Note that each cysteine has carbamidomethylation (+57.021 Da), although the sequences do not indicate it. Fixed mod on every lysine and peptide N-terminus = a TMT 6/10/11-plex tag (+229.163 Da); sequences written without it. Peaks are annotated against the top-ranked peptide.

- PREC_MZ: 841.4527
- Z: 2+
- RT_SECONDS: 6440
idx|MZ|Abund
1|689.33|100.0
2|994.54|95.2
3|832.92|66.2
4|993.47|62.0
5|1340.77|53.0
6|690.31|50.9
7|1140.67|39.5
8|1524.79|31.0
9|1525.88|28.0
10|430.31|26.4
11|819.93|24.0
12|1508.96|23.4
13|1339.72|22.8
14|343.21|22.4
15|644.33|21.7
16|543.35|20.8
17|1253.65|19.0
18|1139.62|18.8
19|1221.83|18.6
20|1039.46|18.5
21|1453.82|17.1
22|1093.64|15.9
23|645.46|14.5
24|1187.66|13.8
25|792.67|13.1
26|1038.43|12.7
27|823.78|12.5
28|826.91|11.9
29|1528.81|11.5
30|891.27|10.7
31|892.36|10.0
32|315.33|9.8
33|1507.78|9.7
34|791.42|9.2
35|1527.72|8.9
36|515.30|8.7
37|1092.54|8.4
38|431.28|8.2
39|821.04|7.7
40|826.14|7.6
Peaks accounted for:
689.33  y6
891.27  y8 +SD
1038.43  y9 +F
1139.62  y10 +T
1339.72  y12 +SL
343.21  b1 +L
430.31  b2 +S
543.35  b3 +L
644.33  b4 +T
791.42  b5 +F
993.47  b7 +SD
1092.54  b8 +V
1507.78  b12
315.33  a1
515.30  a3
431.28  b2 13C
690.31  y6 13C
Plausible peptides:
1) LSLTFSDVQSAER, probability 0.99
Formula: C70[13C]4H121N18[15N]O25
Calculated mass: 1680.8886 Da
Intensity explained: 43%
Bond coverage: 8 of 12
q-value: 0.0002
Source protein: Uncharacterized protein (PAPYR_13425, A0ABQ8U3T2)
Protein's organism: Paratrimastix pyriformis
Neutral mass: 1680.891 Da
Order taken from the database: S6-D7, Q9-E12

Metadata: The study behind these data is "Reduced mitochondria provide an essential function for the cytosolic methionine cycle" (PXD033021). Origin (species): Paratrimastix pyriformis. Sample conditions: material: cells; tmt channels: differential centrifugation subcellular fractions (LOPIT). Cleavage enzyme: trypsin. Acquired on Orbitrap Fusion with CID. Expect fragment mass errors of up to 0.5 m/z.